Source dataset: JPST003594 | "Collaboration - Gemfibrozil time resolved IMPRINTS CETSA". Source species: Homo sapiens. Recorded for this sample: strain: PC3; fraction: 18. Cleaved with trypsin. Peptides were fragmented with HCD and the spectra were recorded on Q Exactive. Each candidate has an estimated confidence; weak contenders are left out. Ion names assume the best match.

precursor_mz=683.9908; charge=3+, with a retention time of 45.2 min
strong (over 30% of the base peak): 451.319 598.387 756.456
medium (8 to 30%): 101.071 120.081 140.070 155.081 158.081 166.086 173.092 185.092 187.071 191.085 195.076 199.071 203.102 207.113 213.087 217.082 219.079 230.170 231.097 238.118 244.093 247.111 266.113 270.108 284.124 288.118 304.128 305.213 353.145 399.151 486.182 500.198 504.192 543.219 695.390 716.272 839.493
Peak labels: 101.071 -> Q immonium, 120.081 -> F immonium, 155.081 -> internal TA-H2O, 173.092 -> internal TA, 187.071 -> internal AD, 191.085 -> internal M(+15.99)A-CO, 199.071 -> internal DT-H2O, 203.102 -> a2, 213.087 -> b2-H2O, 217.082 -> internal DT, 219.079 -> internal M(+15.99)A, 231.097 -> b2, 244.093 -> internal DQ, 247.111 -> internal VM(+15.99), 270.108 -> internal TAD-H2O, 284.124 -> b3-H2O, 288.118 -> internal TAD, 305.213 -> cleaved tag, 399.151 -> b4-H2O, 451.319 -> y1, 500.198 -> b5-H2O, 598.387 -> y2, 716.272 -> b7-H2O, 756.456 -> y4, 839.493 -> y5-CH4SO
Sequence: ETADTDTADQVM(+15.99)ASFK(+304.21), probability 0.90
PTMs: oxidation on M12 and a TMTpro tag on K16 | Molecular formula: C79[13C]7H137N19[15N]2O34S | Calculated mass: 2048.9533 Da | Error: -1.3 ppm | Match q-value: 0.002 | Protein: Alpha-actinin-1 (ACTN1, P12814) | Protein's organism: Homo sapiens | Observed mass: 2048.951 Da